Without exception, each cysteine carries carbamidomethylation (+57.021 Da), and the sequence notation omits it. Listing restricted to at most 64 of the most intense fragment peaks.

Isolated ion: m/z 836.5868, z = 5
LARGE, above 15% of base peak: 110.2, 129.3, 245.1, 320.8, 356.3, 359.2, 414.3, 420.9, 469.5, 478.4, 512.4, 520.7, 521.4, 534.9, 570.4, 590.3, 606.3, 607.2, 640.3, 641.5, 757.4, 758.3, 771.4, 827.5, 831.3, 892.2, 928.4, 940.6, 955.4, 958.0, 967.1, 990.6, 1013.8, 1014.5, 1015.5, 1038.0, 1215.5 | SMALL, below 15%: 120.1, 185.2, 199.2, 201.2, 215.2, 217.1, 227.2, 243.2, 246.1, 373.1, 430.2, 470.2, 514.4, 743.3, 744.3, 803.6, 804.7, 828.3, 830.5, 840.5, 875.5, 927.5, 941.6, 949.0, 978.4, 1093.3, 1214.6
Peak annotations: 831.3 y7, 978.4 y8, 1093.3 y9, 771.4 y13++, 967.1 y24+++, 1038.0 y27+++, 640.3 b5, 320.8 b5++, 356.3 b6++, 840.5 b7, 420.9 b7++, 955.4 b8, 478.4 b8++, 534.9 b9++, 570.4 b10++, 641.5 b12++, 990.6 y25+++ or b26-H2O+++, 110.2 Imm-H, 120.1 Imm-F
Peptide: KPNYHAEDIAAACDTLHEFDLPEHLVVDFSHGNCQ[Deamidated]K
Confidence in the match: 55%
Competing matches: KPNYHAEDIAAACDTLHEFDLPEHLVVDFSHGN[Deamidated]CQK - 35%
The fragments leave the site open.

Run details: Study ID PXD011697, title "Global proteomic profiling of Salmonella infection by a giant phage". The specimen is from Salmonella phage SPN3US. Sample details: material: cells; medium: M9CA medium with glucose. Cleaved with trypsin. The instrument used was Orbitrap Fusion Lumos. Low-resolution MS/MS; allow 0.5 m/z on fragment masses.